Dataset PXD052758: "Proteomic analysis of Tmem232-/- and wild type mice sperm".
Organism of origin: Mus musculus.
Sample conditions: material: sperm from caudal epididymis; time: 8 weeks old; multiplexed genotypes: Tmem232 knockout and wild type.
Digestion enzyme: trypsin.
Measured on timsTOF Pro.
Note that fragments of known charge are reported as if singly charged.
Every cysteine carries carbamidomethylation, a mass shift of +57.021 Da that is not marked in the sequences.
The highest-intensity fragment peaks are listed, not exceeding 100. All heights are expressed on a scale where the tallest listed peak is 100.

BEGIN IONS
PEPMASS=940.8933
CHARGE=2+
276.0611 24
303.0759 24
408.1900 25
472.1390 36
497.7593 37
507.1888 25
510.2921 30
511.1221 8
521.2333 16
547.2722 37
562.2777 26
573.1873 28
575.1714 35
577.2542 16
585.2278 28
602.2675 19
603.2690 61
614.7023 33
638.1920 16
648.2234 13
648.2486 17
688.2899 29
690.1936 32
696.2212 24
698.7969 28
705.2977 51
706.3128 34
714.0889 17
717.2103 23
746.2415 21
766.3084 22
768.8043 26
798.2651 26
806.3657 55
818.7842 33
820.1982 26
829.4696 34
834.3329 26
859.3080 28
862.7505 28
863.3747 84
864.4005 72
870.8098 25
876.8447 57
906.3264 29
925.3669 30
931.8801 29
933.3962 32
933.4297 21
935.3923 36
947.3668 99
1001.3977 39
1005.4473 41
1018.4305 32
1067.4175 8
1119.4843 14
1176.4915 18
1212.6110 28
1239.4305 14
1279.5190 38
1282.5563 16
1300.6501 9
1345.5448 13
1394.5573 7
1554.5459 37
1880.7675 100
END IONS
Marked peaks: y5 577.2542; b5-17 585.2278; b5 602.2675; y6-17 688.2899; y6 705.2977; y14-18(2+) 768.8043; y7 806.3657; b7-17 859.3080; y8 863.3747; precursor-18(2+) 931.8801; b8 947.3668; b9-17 1001.3977; y10 1005.4473; y11 1119.4843; b11 1176.4915; y12 1279.5190; y13 1394.5573; precursor 1880.7675
Ranking:
  IVNCDCNAAGTQGNACR (99%)
Modifications: only the fixed ones
Theoretical neutral mass: 1879.7724 Da
Neutral mass: 1879.772 Da
Residues whose order the peaks leave open: I1-C4, G13-R17